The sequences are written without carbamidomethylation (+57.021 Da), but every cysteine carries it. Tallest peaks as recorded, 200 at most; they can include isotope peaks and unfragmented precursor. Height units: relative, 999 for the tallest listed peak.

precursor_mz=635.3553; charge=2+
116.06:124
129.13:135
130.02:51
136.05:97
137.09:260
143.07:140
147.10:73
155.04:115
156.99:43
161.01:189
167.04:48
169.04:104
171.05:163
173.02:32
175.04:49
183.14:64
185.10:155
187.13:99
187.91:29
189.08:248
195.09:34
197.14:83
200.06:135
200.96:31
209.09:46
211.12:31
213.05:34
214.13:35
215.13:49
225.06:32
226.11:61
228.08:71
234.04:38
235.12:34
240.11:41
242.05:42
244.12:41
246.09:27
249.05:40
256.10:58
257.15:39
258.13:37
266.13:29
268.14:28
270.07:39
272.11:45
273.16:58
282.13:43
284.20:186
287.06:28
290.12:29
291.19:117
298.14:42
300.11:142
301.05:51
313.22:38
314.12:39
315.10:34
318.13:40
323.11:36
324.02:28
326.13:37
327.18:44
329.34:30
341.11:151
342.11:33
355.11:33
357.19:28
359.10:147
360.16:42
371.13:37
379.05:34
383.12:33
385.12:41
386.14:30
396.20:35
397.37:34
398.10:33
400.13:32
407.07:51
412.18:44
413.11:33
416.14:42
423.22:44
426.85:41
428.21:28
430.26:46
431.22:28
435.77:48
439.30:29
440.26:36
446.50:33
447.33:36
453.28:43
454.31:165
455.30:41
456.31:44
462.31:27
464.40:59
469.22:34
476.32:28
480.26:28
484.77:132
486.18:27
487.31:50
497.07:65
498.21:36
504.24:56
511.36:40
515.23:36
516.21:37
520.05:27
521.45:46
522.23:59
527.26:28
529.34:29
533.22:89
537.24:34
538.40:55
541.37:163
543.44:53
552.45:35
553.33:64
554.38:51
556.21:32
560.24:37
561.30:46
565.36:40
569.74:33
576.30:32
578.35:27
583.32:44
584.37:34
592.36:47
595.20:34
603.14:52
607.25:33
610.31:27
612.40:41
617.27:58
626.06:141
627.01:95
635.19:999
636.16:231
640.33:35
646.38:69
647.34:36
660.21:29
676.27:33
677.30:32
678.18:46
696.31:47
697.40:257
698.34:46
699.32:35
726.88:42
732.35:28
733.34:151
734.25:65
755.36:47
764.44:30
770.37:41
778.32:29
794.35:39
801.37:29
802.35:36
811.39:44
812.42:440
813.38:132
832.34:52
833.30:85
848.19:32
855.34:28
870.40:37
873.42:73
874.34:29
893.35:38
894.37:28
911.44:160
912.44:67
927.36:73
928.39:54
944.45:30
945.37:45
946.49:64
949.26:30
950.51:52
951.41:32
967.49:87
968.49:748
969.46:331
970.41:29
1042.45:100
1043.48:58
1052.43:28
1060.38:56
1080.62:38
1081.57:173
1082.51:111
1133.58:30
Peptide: STIGVDGSVYK(+8)K(+8)
Certainty: 99%
Elemental formula: C43[13C]12H92N10[15N]4O19
Calculated monoisotopic mass: 1268.6947 Da
Precursor error: +1.0 ppm
Neutral mass: 1268.696 Da
Order not fixed by the main ion series: S1-T2
Peak annotations: 968.49 [y9] | 812.42 [y7] | 969.46 [y9 iso1] | 137.09 [y1-H2O] | 697.40 [y6] | 189.08 [b2] | 161.01 [a2] | 284.20 [b3-H2O] | 1081.57 [y10] | 454.31 [y3] | 541.37 [y10++] | 171.05 [b2-H2O] | 911.44 [y8] | 341.11 [b4-H2O] | 359.10 [b4] | 813.38 [y7 iso1] | 484.77 [y9++] | 291.19 [y2] | 155.04 [y1] | 1082.51 [y10 iso1] | 136.05 [imm. Y] | 912.44 [y8 iso1] | 553.33 [y4] | 950.51 [y9-H2O] | 698.34 [y6 iso1] | 430.26 [a5] | 360.16 [b4 iso1] | 455.30 [y3 iso1] | 440.26 [b5-H2O] | 640.33 [y5]

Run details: Sample: Homo sapiens. MS/MS acquired on Orbitrap Fusion. Low-resolution MS/MS; allow 0.5 m/z on fragment masses.